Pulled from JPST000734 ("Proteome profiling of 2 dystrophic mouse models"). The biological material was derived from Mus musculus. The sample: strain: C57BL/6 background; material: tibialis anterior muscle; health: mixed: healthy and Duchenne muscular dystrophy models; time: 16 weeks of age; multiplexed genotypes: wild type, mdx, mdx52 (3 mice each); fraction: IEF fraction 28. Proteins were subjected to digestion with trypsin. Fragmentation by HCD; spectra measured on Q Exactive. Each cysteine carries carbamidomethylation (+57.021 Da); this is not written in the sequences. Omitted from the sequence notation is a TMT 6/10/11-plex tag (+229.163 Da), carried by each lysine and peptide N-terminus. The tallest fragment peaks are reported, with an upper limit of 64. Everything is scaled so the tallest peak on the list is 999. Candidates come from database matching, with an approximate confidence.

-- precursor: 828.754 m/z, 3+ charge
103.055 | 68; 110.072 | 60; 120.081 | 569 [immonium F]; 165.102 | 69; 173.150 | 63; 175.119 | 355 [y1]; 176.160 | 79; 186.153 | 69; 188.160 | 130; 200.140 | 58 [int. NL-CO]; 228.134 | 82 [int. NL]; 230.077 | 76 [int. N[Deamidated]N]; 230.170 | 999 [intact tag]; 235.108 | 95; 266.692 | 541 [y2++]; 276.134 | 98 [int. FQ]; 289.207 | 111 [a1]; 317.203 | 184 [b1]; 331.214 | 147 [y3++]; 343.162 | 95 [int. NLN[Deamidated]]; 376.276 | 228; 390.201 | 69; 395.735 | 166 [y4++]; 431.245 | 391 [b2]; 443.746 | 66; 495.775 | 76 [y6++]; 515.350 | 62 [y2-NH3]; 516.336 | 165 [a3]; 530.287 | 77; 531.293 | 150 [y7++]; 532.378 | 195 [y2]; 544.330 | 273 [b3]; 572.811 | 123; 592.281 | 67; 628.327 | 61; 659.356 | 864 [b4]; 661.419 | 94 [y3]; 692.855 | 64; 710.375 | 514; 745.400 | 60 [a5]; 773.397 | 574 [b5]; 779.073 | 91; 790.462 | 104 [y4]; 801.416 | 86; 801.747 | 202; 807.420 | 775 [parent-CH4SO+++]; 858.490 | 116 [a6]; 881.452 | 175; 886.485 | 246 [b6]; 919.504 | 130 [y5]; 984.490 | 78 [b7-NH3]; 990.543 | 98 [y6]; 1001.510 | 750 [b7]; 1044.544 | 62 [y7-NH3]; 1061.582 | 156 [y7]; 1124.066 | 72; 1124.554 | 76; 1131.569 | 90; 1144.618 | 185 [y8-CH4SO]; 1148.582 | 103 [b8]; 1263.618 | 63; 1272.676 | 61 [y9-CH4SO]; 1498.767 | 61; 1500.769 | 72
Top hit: SNLN[Deamidated]NIDFQM[Oxidation]AAEEEKR
Match probability: 0.98
Theoretical neutral mass: 2483.2368 Da
Bond coverage: 15 of 16
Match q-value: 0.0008
Source protein: Adenylosuccinate lyase (Adsl, P54822)
Position in protein: 67-83
Order not fixed by the main ion series: Q9-M10